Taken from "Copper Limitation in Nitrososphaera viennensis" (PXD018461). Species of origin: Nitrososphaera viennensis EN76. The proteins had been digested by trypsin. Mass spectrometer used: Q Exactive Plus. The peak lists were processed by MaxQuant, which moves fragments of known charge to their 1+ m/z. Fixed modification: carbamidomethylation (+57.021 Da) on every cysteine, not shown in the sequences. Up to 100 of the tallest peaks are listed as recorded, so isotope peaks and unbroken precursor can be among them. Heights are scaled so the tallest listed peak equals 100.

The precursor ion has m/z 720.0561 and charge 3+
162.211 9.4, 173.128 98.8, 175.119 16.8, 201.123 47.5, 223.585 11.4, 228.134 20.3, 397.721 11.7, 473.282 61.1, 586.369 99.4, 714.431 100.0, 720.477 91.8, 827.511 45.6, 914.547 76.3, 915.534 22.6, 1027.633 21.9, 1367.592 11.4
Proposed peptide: SLETCLEALNLSIQLANIR (0.90)
Elemental formula: C92H160N26O31S | Monoisotopic mass: 2157.1464 Da | Precursor mass error: +0.1 ppm | Matched intensity: 79% | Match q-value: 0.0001 | Source protein: Uncharacterized protein (NVIE_007980, A0A060HHH5) | Residues: 42-60 | Protein's organism: Nitrososphaera viennensis | Neutral mass: 2157.146 Da | Order taken from the database: S1-L2, E3-N10, A16-I18
Fragment assignments: 714.431 y6, 586.369 y5, 173.128 a2, 914.547 y8, 473.282 y4, 201.123 b2, 827.511 y7, 1027.633 y9, 228.134 internal LN, 175.119 y1